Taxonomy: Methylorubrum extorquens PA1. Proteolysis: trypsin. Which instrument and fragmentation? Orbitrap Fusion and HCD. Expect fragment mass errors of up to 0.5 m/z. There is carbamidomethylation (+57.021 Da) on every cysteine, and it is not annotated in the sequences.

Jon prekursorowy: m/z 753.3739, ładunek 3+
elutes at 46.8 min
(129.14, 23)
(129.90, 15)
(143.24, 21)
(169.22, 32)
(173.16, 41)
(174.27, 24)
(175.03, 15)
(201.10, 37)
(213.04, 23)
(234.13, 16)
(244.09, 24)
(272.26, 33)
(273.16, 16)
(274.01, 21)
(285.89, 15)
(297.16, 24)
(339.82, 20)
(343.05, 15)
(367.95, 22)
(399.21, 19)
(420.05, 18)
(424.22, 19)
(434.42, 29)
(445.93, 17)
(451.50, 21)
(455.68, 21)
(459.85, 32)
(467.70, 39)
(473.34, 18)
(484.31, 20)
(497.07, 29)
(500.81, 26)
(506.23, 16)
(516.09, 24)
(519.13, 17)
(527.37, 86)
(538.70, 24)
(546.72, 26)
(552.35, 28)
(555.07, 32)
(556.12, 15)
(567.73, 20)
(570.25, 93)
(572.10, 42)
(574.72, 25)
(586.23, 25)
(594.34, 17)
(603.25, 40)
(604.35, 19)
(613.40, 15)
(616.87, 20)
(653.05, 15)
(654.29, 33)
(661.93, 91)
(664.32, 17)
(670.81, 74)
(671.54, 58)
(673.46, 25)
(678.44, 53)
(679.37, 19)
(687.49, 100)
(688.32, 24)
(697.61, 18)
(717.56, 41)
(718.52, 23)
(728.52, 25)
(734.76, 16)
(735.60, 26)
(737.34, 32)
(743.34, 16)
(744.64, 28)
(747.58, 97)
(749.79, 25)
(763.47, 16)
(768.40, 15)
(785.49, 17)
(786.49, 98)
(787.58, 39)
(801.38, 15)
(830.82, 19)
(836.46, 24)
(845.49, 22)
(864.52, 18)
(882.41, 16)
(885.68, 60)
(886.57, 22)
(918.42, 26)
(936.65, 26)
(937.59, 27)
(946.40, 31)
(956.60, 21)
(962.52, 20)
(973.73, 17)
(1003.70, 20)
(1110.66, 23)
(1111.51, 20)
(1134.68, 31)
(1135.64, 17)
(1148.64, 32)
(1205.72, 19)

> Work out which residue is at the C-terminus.
R, that is, arginine.

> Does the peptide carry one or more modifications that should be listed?
None to report.

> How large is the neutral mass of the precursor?
M = (m/z − 1.00728) × 3 = 2257.100 Da.

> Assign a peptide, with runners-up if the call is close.
- DDHKPIETPDGPAVDTPGIGAR, probability 0.99

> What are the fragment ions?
[(687.49, "b13^2"), (786.49, "y8"), (747.58, "prec-18^3"), (570.25, "y6"), (661.93, "y14^2"), (527.37, "y11^2"), (885.68, "y9"), (671.54, "y7"), (603.25, "b11^2"), (787.58, "y8 M+1"), (737.34, "b14^2"), (1148.64, "b10"), (946.40, "y19^2"), (936.65, "b8"), (1110.66, "y12"), (886.57, "y9 M+1"), (956.60, "y10"), (1111.51, "y12 M+1"), (1205.72, "b11"), (473.34, "y5"), (882.41, "y18^2"), (613.40, "y13^2")]

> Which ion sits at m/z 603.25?
m/z 603.25 is labelled b11^2, which refers to the first 11 residues (DDHKPIETPDG), charge 2+.

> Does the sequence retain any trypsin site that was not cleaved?
The peptide contains none.